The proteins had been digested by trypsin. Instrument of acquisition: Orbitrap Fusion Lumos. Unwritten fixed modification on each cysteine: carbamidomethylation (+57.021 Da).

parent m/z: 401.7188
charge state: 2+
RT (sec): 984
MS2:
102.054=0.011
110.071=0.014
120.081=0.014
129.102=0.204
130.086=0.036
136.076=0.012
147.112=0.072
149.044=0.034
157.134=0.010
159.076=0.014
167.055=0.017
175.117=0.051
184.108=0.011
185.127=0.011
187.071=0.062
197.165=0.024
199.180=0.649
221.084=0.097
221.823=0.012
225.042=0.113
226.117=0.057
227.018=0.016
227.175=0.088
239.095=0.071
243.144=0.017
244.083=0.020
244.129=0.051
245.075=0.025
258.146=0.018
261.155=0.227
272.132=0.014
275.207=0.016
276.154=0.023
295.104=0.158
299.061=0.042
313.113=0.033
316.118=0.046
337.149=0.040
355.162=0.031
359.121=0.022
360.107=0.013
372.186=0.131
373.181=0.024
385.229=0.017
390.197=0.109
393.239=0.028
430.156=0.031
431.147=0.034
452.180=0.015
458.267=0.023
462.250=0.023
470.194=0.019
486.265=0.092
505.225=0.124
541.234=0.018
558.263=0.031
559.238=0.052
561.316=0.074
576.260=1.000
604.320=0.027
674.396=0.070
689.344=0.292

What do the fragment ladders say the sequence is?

The neutral mass of the precursor (m/z 401.7188, 2+) is 801.423 Da.

The y ladder begins at 19.018 (water plus a proton) and is read from the C-terminus:
y1 147.112: +128.094 = K
y2 261.155: +114.043 = N
y3 390.197: +129.042 = E
y4 505.225: +115.028 = D
y5 576.260: +71.035 = A
y6 689.344: +113.084 = L/I
Intact peptide (MH+) less the final y ion: 113.09 = L/I

The matching peptide is LIADENK; 801.423 Da is its calculated mass. The ladders do not distinguish L from I.

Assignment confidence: 0.99
Peak labels: y5 576.26, a2 199.18, y6 689.34, y2 261.16, y1-18 129.10, y3-18 372.19, y4 505.23, y3 390.20, b2 227.18, y1 147.11, int AD 187.07, y5-17 559.24, y2-17 244.13, y1-17 130.09, int ADEN 430.16, int DE 245.08, int DEN 359.12, y2-18 243.14, int AD-28 159.08, immonium E 102.05, int IA 185.13, int IA-28 157.13